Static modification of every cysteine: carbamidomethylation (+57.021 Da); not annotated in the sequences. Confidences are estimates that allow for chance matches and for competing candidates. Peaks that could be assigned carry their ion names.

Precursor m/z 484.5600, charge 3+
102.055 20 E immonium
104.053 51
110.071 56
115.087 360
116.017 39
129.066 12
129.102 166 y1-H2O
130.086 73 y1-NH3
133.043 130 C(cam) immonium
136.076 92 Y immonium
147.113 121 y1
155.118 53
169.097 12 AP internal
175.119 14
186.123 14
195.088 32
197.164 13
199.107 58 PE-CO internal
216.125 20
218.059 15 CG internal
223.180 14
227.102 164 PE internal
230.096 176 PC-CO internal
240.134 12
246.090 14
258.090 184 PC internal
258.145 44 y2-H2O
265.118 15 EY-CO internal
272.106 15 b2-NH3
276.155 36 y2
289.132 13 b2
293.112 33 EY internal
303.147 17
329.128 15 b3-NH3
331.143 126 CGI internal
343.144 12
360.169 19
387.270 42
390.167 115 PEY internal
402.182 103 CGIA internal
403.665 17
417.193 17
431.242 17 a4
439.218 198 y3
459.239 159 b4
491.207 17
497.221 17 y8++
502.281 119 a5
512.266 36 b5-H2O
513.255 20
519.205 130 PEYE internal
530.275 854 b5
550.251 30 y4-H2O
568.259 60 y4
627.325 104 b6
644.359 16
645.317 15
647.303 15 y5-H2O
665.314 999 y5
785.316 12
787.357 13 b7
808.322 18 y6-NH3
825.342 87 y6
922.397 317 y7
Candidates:
* KCGIAPCPEYEK (prob. 0.99)
Molecular formula: C62H98N16O20S2
Calculated mass: 1450.6585 Da
Explained intensity: 84%
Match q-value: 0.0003
Protein's organism: Nematostella vectensis

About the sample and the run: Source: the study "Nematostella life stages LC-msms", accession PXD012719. Source organism: Nematostella vectensis. Proteins were cut into peptides with trypsin. Instrument of acquisition: Q Exactive. These are deconvoluted peaks, so an ion of higher charge, the precursor included, can appear at its 1+ m/z.